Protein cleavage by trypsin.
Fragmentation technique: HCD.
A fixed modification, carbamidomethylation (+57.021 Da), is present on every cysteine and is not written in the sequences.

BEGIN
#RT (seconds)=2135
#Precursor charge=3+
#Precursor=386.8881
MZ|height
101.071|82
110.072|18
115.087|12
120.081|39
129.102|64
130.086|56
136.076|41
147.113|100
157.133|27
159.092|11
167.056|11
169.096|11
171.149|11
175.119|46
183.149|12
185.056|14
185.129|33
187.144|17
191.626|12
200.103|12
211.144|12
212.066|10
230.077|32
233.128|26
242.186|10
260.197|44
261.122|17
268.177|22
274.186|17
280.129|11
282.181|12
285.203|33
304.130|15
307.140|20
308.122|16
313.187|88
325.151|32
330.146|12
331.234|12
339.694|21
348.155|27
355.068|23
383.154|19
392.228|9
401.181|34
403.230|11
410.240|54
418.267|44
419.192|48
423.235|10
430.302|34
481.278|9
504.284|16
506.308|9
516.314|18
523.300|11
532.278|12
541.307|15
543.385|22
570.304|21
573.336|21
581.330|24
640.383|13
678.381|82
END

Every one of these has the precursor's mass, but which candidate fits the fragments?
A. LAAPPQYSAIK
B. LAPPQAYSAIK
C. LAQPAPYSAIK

C = LAQPAPYSAIK. Series b and y, matched ions: 6 for A, 7 for B and 11 for C.

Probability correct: 99%
What each peak is: 147.113 y1 | 260.197 y2 | 331.234 y3 | 418.267 y4 | 581.330 y5 | 678.381 y6 | 339.694 y6++ | 185.129 b2 | 313.187 b3 | 410.240 b4 | 481.278 b5 | 129.102 y1-H2O | 130.086 y1-NH3 | 242.186 y2-H2O | 392.228 b4-H2O | 157.133 a2 | 330.146 int. PYS-H2O | 348.155 int. PYS | 419.192 int. APYS | 532.278 int. PYSAI | 101.071 imm. Q | 136.076 imm. Y